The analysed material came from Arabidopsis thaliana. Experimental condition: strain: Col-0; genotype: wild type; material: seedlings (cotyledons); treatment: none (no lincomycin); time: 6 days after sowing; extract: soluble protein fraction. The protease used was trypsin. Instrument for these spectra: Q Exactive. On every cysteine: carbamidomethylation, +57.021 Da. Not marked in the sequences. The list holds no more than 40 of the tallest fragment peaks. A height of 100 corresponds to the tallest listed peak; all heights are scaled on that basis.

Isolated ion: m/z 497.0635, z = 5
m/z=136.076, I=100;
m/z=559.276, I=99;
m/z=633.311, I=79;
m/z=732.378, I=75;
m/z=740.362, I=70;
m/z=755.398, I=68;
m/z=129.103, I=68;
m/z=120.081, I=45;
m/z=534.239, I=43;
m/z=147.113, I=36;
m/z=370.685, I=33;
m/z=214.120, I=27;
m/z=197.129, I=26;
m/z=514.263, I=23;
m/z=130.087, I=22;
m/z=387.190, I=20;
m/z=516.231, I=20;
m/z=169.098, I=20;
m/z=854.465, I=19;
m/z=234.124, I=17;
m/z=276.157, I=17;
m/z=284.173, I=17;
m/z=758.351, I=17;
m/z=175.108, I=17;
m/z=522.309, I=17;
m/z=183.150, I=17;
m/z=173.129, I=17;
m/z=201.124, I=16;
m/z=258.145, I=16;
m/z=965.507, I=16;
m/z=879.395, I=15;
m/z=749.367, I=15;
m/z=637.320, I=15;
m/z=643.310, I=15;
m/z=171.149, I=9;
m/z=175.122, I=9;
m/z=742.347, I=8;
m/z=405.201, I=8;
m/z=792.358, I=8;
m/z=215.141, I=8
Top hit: VNFADKPKPNKEPLYPETEHK
Reliability: 90%
Could also be: n/a
Molecular formula: C113H173N29O34
Theoretical neutral mass: 2480.2700 Da
Intensity explained: 38%
Bonds covered: 6 of 20
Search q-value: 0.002
Observed mass: 2480.281 Da
Ion assignments:
Imm-Y: 136.076
y6: 740.362
y1-H2O: 129.103
Imm-F: 120.081
y1: 147.113
y6++: 370.685
b2: 214.120
y4: 514.263
y1-NH3: 130.087
y2: 284.173
y5: 643.310